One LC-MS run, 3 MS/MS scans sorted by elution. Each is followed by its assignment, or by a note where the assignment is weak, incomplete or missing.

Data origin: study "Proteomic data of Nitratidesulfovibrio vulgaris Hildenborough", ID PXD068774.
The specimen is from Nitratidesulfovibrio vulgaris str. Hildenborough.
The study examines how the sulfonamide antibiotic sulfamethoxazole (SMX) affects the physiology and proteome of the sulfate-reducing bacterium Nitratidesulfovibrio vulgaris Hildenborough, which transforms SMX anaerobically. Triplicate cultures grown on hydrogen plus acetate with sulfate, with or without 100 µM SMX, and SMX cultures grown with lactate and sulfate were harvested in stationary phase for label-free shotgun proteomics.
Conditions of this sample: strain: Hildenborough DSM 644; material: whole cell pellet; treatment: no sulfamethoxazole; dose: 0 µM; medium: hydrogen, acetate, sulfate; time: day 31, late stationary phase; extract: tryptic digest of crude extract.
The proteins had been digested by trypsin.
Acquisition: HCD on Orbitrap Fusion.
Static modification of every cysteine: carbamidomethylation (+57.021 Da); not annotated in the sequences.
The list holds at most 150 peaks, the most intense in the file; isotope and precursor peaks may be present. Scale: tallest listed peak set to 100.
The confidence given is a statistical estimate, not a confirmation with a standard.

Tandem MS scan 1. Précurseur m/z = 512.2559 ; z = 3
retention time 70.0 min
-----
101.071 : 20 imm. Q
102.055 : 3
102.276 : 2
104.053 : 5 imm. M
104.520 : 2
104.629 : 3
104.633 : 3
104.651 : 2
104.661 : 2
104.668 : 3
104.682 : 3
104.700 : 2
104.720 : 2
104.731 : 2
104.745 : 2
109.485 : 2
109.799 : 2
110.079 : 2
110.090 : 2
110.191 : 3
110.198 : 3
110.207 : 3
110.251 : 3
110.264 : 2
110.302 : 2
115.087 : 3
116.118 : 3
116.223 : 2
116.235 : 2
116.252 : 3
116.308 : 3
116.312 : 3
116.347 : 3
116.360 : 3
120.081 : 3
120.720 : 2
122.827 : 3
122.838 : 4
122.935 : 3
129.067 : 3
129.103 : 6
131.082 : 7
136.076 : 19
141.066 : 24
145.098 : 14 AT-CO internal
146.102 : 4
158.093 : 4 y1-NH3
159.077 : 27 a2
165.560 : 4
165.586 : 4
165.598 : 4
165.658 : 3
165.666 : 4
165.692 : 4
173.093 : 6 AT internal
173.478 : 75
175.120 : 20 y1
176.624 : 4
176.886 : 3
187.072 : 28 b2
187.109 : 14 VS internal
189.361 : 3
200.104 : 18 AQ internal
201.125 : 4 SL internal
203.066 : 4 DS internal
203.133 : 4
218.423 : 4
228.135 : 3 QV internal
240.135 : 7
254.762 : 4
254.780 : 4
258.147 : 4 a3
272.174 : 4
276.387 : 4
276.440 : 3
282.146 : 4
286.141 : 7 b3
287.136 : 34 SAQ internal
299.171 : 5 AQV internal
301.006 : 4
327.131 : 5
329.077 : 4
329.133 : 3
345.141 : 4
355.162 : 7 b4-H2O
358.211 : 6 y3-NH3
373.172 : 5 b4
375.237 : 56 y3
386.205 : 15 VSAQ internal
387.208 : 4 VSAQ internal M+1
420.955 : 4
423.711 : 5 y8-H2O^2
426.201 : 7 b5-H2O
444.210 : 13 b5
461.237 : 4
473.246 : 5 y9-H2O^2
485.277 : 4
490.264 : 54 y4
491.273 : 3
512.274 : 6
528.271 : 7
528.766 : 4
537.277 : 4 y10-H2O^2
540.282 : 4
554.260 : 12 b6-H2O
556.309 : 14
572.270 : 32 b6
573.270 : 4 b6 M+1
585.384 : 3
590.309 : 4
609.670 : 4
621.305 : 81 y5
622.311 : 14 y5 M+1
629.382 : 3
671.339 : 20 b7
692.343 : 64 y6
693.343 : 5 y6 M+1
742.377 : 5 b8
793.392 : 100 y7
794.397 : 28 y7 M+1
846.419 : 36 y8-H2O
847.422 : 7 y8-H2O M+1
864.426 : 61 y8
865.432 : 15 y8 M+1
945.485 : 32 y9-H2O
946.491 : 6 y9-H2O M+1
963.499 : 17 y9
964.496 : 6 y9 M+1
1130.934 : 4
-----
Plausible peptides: {"ADVSAQVATAMDSLR": "99%"}

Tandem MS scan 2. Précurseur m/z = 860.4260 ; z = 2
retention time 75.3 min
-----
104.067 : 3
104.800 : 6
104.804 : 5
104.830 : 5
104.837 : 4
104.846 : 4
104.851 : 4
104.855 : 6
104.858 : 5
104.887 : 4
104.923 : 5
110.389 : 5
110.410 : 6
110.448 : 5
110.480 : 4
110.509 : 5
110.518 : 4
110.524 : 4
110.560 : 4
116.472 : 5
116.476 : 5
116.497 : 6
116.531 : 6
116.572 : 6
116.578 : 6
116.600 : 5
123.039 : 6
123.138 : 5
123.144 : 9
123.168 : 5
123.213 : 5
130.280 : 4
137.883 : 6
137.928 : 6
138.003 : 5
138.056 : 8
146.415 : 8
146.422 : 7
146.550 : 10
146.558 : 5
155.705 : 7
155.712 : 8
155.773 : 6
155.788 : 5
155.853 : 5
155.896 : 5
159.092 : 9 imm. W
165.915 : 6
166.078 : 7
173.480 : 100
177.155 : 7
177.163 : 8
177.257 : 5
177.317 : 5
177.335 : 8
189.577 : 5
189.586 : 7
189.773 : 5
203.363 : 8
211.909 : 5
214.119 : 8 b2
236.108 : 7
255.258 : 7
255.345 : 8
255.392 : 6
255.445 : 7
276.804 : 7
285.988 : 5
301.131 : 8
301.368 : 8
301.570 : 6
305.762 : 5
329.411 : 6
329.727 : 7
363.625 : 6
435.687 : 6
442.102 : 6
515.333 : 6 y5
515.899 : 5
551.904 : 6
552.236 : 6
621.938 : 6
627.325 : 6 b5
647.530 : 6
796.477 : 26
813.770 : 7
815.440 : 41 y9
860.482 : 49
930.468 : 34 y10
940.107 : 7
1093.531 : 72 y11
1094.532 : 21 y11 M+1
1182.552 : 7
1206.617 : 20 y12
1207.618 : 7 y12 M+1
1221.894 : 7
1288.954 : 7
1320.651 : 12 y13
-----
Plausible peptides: {"VNWNIYDGGADVAAVR": "90%"}

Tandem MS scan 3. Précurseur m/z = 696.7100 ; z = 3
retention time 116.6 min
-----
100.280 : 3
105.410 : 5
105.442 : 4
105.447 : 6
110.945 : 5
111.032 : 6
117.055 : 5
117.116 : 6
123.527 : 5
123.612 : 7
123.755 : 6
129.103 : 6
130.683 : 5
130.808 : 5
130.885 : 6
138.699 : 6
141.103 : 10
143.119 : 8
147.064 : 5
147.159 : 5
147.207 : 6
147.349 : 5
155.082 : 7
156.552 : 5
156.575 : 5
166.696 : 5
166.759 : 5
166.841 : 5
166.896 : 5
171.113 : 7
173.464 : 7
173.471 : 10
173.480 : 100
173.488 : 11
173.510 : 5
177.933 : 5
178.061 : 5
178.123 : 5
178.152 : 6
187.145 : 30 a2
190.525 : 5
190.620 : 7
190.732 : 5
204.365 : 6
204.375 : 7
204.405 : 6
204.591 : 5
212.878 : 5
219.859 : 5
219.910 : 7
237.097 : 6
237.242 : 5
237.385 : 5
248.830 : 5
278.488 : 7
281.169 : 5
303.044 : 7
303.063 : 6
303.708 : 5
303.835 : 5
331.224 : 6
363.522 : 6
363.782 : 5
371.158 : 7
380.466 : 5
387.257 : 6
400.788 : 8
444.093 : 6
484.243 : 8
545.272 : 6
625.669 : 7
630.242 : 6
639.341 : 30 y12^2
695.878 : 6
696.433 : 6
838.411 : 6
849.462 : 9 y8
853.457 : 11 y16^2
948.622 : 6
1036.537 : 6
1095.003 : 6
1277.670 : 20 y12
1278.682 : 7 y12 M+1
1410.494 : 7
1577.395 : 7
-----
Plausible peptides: {"TLPASDILPSIMGGKDFIGR": "60%"}